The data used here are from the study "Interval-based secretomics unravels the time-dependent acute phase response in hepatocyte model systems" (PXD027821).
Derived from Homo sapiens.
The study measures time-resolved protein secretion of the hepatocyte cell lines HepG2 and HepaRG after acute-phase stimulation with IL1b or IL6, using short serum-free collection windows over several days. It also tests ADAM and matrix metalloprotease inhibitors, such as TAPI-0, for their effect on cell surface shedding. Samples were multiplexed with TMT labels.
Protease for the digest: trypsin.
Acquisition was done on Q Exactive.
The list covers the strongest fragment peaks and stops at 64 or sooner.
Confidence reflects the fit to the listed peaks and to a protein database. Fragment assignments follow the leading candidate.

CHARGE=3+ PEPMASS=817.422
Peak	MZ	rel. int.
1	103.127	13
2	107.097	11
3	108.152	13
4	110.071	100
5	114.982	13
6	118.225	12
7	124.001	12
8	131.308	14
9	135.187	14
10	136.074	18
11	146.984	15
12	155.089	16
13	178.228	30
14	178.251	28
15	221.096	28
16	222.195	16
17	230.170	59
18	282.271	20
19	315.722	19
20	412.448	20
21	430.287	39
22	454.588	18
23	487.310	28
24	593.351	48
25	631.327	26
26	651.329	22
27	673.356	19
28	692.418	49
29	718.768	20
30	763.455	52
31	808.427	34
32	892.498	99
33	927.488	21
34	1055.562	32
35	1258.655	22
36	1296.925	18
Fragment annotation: 430.287 (b(2)) | 593.351 (b(3)) | 692.418 (b(4)) | 763.455 (b(5)) | 892.498 (b(6)) | 1055.562 (b(7)) | 631.327 (b(9)-H2O²⁺) | 487.310 (EK[TMT6plex] internal) | 110.071 (Imm-H) | 136.074 (Imm-Y) | 230.170 (whole tag)
Assignment: [TMT6plex]-SLYVAEYHSEPVEDEK[TMT6plex]P
Confidence: fairly high, 90%
Lower-ranked matches: nothing close
Mods: a TMT 6/10/11-plex tag on the N-terminus and a TMT 6/10/11-plex tag on K16
Calculated mass: 2449.2419 Da
Matched intensity: 54%
Cleavages seen: 6 of 16
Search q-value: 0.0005
Protein: Probable ATP-dependent RNA helicase DDX6 (DDX6, P26196)
Residues: 467-483